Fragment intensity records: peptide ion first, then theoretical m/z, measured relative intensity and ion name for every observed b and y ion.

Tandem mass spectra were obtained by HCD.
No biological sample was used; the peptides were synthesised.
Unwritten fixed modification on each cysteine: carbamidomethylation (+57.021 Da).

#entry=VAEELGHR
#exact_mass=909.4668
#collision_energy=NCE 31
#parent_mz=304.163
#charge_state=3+
m/z (Th)  Rel. Int.  label
156.593  9  y2++
171.113  9  b2
175.119  59  y1
185.103  9  y3++
241.645  10  y4++
300.155  3  b3
306.167  1  y5++
312.178  19  y2
369.199  100  y3
370.688  2  y6++
406.206  2  y7++
482.283  75  y4
611.326  71  y5
740.369  13  y6

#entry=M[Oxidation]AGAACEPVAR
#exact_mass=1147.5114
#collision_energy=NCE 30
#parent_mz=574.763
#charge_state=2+
m/z (Th)  Rel. Int.  label
175.119  9  y1
219.080  59  b2
246.156  7  y2
276.101  24  b3
345.224  2  y3
347.138  22  b4
366.179  4  y6++
401.697  2  y7++
418.175  9  b5
442.277  53  y4
465.727  2  y9++
571.320  21  y5
578.206  2  b6
707.249  2  b7
731.350  62  y6
802.388  79  y7
873.425  36  y8
930.446  100  y9
1001.483  23  y10

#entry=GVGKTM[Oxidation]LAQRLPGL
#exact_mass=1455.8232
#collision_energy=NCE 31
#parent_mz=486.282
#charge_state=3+
m/z (Th)  Rel. Int.  label
132.102  44  y1
157.097  24  b2
189.123  3  y2
214.119  2  b3
286.176  55  y3
295.652  5  b6++
342.214  5  b4
352.194  5  b7++
399.260  6  y4
451.742  8  b9++
507.792  2  y9++
529.792  19  b10++
555.361  18  y5
558.316  6  y10++
586.334  16  b11++
590.297  21  b6
650.874  100  y12++
663.372  16  b13++
683.420  72  y6
703.381  12  b7
754.457  29  y7
867.541  8  y8
1014.576  3  y9
1115.624  7  y10

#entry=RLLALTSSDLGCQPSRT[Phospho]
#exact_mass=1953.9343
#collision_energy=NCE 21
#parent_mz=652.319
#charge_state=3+
m/z (Th)  Rel. Int.  label
200.032  7  y1
270.613  8  y4++
334.642  3  y5++
356.133  5  y2
383.277  4  b3
414.657  10  y6++
443.165  19  y3
454.314  3  b4
479.272  25  b9++
499.710  16  y8++
535.814  13  b10++
540.218  100  y4
557.223  3  y9++
564.325  20  b11++
567.398  20  b5
644.340  9  b12++
668.276  10  y5
668.445  17  b6
708.369  33  b13++
755.477  6  b7
828.307  19  y6
842.509  6  b8
878.462  23  b16++
885.328  64  y7
957.536  52  b9
998.413  9  y8
1070.620  20  b10
1113.439  6  y9
1127.642  15  b11
1287.673  5  b12
1415.731  4  b13

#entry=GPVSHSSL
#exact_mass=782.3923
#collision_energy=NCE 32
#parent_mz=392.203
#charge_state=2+
m/z (Th)  Rel. Int.  label
110.071  42  imm H
132.102  28  y1
155.081  100  b2
219.134  18  y2
239.624  6  b5++
254.150  6  b3
363.693  30  y7++
443.225  38  y4
478.241  5  b5
530.257  47  y5
629.325  56  y6

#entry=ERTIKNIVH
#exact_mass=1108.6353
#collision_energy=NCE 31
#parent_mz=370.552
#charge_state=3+
m/z (Th)  Rel. Int.  label
156.077  100  y1
255.145  32  y2
286.151  10  b2
305.687  4  y5++
368.229  12  y3
371.714  10  b6++
387.199  37  b3
428.256  13  b7++
482.272  32  y4
500.283  29  b4
610.367  9  y5
628.378  17  b5
742.421  5  b6

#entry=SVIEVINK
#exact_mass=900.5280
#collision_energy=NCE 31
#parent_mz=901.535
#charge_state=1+
m/z (Th)  Rel. Int.  label
187.108  14  b2
261.156  25  y2
300.192  32  b3
374.240  35  y3
429.234  100  b4
473.308  15  y4
528.303  50  b5
602.351  18  y5

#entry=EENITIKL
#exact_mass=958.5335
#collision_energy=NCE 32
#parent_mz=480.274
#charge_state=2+
m/z (Th)  Rel. Int.  label
132.102  19  y1
259.092  11  b2
260.197  100  y2
373.135  8  b3
373.281  17  y3
474.329  56  y4
486.219  2  b4
587.413  11  y5
701.456  18  y6

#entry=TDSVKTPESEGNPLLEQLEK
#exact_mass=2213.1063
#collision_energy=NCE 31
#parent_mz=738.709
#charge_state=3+
m/z (Th)  Rel. Int.  label
147.113  20  y1
217.082  40  b2
276.155  8  y2
304.114  11  b3
389.239  11  y3
403.182  7  b4
485.284  91  y8++
517.298  12  y4
531.277  12  b5
566.262  4  b11++
623.283  7  b12++
632.325  32  b6
646.341  39  y5
671.810  3  b13++
759.425  66  y6
858.420  15  b8
872.509  37  y7
945.452  36  b9
969.562  100  y8
999.523  7  y18++
1074.495  9  b10
1083.604  5  y9
1131.516  12  b11
1140.626  6  y10
1245.559  27  b12

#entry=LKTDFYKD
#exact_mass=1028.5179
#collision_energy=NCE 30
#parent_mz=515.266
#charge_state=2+
m/z (Th)  Rel. Int.  label
134.045  6  y1
242.186  52  b2
262.140  52  y2
343.234  7  b3
425.203  19  y3
448.747  6  b7++
458.261  10  b4
458.724  55  y7++
572.271  19  y4
605.329  5  b5
687.298  13  y5
768.393  15  b6
788.346  100  y6
916.441  14  y7